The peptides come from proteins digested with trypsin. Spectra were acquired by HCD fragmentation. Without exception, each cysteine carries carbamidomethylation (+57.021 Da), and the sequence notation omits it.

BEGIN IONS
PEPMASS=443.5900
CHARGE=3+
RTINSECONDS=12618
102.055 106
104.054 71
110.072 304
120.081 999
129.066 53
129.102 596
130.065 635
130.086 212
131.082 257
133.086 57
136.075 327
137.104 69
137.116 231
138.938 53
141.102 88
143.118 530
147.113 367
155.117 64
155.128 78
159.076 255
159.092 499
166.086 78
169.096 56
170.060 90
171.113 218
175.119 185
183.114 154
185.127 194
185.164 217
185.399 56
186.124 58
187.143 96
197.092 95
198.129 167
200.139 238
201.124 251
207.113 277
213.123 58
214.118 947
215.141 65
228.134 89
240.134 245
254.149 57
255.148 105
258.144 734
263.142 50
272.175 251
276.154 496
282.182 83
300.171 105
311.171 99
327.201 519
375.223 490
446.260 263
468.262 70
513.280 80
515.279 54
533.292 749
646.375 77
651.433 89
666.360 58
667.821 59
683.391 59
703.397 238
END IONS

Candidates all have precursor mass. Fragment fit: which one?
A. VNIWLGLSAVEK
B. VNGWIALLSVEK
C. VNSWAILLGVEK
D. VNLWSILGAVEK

Choose A, VNIWLGLSAVEK.

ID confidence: 99%
Matched peaks: {"imm(E)": 102.06, "y1-18": 129.10, "y1-17": 130.09, "internal SA-28": 131.08, "internal LG-28": 143.12, "y1": 147.11, "internal SA": 159.08, "imm(W)": 159.09, "internal LG": 171.11, "internal LS-18": 183.11, "a2": 186.12, "b2-17": 197.09, "internal NI-28": 200.14, "internal LS": 201.12, "b2": 214.12, "internal NI": 228.13, "y2-18": 258.14, "internal IW-28": 272.18, "y2": 276.15, "internal IW": 300.17, "b3": 327.20, "y3": 375.22, "y4": 446.26, "b4": 513.28, "y5-18": 515.28, "y5": 533.29, "y6": 646.38, "b6-17": 666.36, "b6": 683.39, "y7": 703.40}